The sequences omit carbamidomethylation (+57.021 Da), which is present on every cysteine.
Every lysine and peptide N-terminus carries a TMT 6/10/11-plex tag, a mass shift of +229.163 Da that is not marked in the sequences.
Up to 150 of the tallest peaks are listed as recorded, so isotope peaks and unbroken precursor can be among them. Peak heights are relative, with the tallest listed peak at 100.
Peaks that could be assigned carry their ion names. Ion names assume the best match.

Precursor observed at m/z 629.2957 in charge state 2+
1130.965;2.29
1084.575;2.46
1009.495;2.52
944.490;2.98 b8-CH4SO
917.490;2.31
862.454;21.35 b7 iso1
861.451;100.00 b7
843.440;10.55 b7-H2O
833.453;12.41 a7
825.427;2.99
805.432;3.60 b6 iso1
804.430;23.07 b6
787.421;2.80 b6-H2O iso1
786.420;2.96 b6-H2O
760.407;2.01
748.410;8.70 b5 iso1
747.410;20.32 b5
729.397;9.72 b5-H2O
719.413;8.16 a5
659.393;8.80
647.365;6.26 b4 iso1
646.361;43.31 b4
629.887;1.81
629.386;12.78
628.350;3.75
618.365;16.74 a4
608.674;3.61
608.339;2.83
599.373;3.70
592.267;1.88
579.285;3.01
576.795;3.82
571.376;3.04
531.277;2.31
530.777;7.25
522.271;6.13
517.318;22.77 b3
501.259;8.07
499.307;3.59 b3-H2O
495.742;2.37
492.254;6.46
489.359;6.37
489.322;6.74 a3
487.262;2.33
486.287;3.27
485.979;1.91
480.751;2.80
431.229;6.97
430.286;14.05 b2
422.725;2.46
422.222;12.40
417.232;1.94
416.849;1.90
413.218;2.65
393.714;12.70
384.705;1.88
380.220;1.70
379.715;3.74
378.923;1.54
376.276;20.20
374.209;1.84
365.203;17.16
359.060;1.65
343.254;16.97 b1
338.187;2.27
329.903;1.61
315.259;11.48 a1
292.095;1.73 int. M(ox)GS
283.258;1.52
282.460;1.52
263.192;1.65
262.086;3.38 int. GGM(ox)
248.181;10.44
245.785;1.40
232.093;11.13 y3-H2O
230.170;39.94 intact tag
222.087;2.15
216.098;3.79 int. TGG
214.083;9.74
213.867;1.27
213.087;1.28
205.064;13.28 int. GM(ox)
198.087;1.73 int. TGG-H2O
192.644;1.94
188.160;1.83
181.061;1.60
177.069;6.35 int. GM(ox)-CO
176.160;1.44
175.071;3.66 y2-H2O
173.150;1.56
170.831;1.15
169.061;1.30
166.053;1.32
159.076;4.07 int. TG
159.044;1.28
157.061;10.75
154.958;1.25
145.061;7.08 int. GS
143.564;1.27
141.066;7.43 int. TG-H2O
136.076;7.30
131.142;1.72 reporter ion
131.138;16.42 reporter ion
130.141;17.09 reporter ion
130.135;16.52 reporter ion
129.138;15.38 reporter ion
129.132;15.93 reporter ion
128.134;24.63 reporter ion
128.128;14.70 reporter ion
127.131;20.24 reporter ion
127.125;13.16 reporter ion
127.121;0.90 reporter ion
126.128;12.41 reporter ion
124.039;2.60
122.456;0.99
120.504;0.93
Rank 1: LSSETGGM(ox)GSS [0.99]
Modified residues: oxidation on M8; Mass error: +0.9 ppm; Matched intensity: 70%; Bonds covered: 7 of 10; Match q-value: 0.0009; Protein: Poly(rC)-binding protein 2 (PCBP2, Q15366); Protein positions: 355-365; Organism: Homo sapiens

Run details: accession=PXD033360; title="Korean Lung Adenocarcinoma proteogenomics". The sample under study is from Homo sapiens. The sample: material: lung tissue; clinical group: never-smoker lung adenocarcinoma without EGFR or ALK alteration; extract: tryptic peptides, high-pH reversed-phase fraction, global proteome; fraction: 6. The peptides come from proteins digested with trypsin. Acquired on Q Exactive with HCD.